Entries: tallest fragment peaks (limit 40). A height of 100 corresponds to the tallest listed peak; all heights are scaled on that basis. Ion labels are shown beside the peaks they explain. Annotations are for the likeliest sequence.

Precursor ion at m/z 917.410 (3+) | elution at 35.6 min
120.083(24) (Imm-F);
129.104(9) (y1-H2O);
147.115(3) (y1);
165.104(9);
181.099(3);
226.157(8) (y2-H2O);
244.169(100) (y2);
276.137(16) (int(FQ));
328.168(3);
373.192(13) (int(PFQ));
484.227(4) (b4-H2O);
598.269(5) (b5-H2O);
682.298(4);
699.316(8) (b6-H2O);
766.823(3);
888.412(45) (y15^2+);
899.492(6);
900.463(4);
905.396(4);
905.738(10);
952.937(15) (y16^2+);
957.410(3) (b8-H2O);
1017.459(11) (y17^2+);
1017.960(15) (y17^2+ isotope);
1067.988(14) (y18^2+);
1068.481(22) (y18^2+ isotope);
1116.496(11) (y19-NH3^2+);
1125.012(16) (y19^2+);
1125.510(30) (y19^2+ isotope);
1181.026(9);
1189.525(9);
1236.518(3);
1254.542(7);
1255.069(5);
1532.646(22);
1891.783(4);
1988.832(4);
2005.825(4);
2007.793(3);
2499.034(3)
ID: EPFQNTEEPYENIRNEGQN(deam)TDPK (confidence 0.50) or EPFQNTEEPYENIRNEGQ(deam)NTDPK (confidence 0.35)
Organism: Homo sapiens
Neutral mass: 2749.208 Da

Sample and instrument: Sample: Homo sapiens. Proteins were digested with trypsin. Precursors were fragmented using HCD.